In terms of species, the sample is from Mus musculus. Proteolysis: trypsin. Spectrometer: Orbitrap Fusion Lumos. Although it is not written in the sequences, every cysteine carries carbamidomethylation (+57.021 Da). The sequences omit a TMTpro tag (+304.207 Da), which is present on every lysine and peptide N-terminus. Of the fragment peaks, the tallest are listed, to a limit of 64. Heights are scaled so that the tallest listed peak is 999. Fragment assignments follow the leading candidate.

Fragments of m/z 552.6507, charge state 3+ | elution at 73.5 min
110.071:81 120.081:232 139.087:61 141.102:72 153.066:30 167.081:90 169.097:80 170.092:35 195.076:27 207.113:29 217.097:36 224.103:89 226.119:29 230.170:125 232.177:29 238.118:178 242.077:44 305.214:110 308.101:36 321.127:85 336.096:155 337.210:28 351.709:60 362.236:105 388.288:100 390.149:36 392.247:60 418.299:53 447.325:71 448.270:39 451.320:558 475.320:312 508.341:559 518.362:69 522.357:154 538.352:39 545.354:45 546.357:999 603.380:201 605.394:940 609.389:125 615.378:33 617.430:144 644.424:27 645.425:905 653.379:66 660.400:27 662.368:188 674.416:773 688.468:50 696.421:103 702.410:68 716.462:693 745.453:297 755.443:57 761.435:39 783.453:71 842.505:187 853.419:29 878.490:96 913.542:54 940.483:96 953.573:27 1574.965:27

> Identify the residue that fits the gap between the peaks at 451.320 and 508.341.
The two peaks differ by 57.021; this matches glycine (G), residue mass 57.021.

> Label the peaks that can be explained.
y1 +K	451.320
y2 +G	508.341
y3 +P	605.394
y6 +PAS(ph)	940.483
b1 +G	362.236
b2 +L	475.320
b3 +A	546.357
b4 +V	645.425
b5 +A	716.462
y4-H3PO4	674.416
y5-H3PO4	745.453
y6-H3PO4	842.505
y7-H3PO4	913.542
b8-H3PO4	953.573
a2	447.325
a3	518.362
a4	617.430
a5	688.468
internal AP-CO	141.102
internal AP	169.097
internal PAS(ph)	336.096
tag ion	305.214

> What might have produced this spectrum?
1) GLAVAPAS(ph)PGK (0.99)

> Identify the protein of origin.
NHS-like protein 3 (Nhsl3, A2A7S8), residues 536 to 546.

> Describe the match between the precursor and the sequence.
Error -0.1 ppm vs. calculated m/z 552.6508.